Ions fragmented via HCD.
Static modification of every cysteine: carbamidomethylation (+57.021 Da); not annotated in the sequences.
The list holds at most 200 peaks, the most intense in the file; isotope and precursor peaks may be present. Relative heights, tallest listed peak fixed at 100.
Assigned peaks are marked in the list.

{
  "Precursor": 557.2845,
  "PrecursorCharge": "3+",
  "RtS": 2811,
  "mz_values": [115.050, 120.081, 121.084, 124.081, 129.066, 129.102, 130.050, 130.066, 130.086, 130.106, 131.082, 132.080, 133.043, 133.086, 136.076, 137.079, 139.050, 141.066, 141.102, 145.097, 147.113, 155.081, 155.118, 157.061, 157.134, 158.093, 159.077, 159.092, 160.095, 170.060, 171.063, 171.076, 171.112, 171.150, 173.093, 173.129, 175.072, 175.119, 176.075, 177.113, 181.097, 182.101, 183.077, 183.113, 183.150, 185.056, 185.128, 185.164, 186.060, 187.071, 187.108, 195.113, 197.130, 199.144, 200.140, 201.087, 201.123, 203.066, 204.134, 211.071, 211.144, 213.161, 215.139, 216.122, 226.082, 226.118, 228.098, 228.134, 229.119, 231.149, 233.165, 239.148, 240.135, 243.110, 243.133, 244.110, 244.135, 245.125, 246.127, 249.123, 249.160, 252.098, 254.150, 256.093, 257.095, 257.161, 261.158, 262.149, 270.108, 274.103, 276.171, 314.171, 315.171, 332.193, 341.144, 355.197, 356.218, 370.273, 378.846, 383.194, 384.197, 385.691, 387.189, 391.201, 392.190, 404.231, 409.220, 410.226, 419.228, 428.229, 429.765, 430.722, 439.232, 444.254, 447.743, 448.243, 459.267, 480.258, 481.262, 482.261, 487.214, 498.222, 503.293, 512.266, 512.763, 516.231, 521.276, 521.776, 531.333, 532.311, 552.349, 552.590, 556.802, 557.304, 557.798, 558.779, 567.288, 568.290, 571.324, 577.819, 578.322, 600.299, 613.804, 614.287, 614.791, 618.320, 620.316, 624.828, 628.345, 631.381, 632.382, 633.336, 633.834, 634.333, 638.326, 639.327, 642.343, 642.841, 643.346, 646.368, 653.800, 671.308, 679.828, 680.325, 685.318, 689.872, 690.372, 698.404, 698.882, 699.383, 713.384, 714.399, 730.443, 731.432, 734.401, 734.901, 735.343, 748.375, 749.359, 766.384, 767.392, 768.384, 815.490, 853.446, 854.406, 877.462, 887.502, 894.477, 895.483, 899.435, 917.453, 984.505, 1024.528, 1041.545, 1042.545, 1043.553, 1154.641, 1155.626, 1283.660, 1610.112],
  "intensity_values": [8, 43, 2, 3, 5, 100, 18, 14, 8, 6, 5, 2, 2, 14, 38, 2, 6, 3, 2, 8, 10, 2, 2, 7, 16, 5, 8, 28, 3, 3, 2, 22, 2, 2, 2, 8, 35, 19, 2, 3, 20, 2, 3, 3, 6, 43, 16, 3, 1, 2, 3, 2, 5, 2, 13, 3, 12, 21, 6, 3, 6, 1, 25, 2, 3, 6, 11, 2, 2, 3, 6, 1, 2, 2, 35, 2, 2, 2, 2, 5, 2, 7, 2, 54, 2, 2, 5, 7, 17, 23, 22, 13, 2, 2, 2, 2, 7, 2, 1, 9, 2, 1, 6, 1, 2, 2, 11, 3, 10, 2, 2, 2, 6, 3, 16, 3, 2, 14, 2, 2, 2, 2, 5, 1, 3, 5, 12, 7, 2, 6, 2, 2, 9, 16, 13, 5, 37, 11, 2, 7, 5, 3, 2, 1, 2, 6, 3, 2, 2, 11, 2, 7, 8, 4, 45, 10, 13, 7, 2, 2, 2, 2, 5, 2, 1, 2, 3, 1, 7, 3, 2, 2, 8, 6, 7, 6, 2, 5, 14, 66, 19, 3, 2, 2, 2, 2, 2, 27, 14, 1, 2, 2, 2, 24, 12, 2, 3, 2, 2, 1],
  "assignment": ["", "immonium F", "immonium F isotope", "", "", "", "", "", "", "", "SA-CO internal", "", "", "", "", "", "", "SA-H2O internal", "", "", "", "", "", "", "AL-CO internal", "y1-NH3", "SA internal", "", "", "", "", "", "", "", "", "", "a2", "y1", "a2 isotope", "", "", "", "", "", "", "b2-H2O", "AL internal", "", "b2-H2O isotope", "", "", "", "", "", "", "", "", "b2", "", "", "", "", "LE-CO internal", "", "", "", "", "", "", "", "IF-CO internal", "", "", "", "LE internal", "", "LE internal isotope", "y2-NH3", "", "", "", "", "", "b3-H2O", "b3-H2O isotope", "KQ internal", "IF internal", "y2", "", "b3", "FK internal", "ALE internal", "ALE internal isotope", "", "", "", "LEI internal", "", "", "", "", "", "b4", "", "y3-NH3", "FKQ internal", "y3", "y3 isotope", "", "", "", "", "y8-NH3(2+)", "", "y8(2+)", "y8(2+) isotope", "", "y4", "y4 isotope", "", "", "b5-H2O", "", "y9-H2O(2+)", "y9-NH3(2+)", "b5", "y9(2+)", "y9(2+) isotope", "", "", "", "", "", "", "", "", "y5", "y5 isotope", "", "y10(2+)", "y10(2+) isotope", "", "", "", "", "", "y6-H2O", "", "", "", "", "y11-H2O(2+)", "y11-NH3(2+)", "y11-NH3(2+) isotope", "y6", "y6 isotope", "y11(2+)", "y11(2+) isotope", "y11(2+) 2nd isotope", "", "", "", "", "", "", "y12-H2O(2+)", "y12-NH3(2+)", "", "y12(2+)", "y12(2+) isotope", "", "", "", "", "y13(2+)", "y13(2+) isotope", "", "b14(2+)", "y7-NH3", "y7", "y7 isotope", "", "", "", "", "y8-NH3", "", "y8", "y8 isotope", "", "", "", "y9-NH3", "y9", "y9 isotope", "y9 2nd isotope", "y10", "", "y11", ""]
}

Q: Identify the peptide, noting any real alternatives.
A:
1. DSALEIFKQASAFSR	90%